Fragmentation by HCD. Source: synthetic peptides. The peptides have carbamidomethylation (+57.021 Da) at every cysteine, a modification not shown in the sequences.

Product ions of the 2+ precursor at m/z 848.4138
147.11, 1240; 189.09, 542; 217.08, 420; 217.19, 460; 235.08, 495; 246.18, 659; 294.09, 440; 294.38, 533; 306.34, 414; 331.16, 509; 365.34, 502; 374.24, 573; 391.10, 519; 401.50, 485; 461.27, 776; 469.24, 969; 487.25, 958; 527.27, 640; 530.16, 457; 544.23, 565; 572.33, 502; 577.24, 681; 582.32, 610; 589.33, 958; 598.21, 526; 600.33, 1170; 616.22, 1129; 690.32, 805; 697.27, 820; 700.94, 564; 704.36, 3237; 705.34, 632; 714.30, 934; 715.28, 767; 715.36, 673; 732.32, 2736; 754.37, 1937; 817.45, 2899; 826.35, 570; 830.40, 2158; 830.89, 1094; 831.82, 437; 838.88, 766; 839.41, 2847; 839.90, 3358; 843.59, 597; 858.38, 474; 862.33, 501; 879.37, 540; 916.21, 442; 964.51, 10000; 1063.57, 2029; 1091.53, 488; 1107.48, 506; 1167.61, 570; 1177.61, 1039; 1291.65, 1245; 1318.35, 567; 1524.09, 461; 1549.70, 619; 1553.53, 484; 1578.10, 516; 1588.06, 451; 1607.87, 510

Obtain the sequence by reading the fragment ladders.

The neutral mass of the precursor (m/z 848.4138, 2+) is 1694.813 Da.

y ladder, read from the C-terminal end, beginning with water plus a proton (19.018):
y1 147.11: +128.09 = K
y2 246.18: +99.07 = V
y3 374.24: +128.06 = Q
y4 461.27: +87.03 = S
y5 589.33: +128.06 = Q
y6 704.36: +115.03 = D
y7 817.45: +113.09 = L/I
y8 964.51: +147.06 = F
y9 1063.57: +99.06 = V
y10 1177.61: +114.04 = N
y11 1291.65: +114.04 = N
Subtract the last y ion from the whole peptide (MH+): 404.17 = an unresolved gap

b ladder, read from the N-terminal end, beginning with a proton (1.007):
b2 189.09: +188.08 = possibly S + T
b(n) 732.32: +543.23 = an unresolved gap
b(n) 879.37: +147.05 = F
b(n) 1107.48: +228.11 = possibly D + L/I, or E + V, or M + P
b(n) 1549.70: +442.22 = an unresolved gap
Interval from the last b ion to the full peptide (MH+ less H2O): 128.11 = K

Between the cleavages of b 189.09 and y 1291.65, by the precursor mass: 216.09 = possibly D + T, or E + S

These steps get as far as (188.08 Da)(216.09 Da)NNVFLDQSQVK, leaving the gaps open. Mass does not tell L from I, so L stands for either.

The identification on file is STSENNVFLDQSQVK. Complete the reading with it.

The gap of 188.08 is ST, calculated 188.080.
The gap of 216.09 is SE, calculated 216.075.
Total: 1694.811 Da calculated, 1694.813 Da from the precursor.

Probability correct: 0.99
Peak identities: 147.11 = y(1), 189.09 = b(2), 217.08 = internal SE, 246.18 = y(2), 374.24 = y(3), 461.27 = y(4), 589.33 = y(5), 616.22 = b(6)-17, 704.36 = y(6), 714.30 = b(7)-18, 715.28 = b(7)-17, 732.32 = b(7), 754.37 = y(13)^2, 817.45 = y(7), 839.41 = prec-18^2, 839.90 = prec-17^2, 879.37 = b(8), 964.51 = y(8), 1063.57 = y(9), 1107.48 = b(10), 1177.61 = y(10), 1291.65 = y(11), 1549.70 = b(14)